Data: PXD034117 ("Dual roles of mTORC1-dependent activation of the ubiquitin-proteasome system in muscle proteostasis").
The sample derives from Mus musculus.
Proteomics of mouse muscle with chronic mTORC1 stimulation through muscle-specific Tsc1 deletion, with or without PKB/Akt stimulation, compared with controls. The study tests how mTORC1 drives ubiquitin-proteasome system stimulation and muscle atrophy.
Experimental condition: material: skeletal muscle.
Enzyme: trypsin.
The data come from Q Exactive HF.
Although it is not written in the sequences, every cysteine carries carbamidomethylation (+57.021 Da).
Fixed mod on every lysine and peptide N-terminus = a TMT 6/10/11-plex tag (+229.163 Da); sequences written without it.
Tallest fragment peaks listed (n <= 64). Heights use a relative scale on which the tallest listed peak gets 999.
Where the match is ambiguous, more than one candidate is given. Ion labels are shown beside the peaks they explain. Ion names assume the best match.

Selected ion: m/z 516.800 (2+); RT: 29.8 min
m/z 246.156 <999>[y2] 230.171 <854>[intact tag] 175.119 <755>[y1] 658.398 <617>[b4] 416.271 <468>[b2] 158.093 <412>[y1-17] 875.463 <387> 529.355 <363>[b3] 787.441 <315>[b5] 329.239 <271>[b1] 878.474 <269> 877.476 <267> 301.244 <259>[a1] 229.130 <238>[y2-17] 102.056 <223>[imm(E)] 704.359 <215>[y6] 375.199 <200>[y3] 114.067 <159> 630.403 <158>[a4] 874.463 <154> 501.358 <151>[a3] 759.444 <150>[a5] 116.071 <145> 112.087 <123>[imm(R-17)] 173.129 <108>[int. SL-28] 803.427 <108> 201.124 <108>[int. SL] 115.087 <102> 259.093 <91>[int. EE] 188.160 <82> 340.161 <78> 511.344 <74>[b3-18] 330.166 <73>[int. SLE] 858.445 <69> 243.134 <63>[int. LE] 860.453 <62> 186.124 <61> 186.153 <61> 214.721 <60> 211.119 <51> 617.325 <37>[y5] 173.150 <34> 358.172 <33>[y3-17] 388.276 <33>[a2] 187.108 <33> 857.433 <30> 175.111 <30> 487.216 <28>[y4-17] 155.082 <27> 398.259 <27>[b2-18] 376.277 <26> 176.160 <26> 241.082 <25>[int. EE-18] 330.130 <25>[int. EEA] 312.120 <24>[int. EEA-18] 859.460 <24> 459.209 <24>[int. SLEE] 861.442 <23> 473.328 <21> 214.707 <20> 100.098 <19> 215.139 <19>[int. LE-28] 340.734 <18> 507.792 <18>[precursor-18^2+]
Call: VSLEEAR
Reliability: 99%
Alternative assignments: none close
Modifications: only the fixed ones; Bond coverage: 6 of 6; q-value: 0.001; Source protein: Nebulin (Neb, A0A571BF58); Protein positions: 3727-3733; Observed mass: 1031.585 Da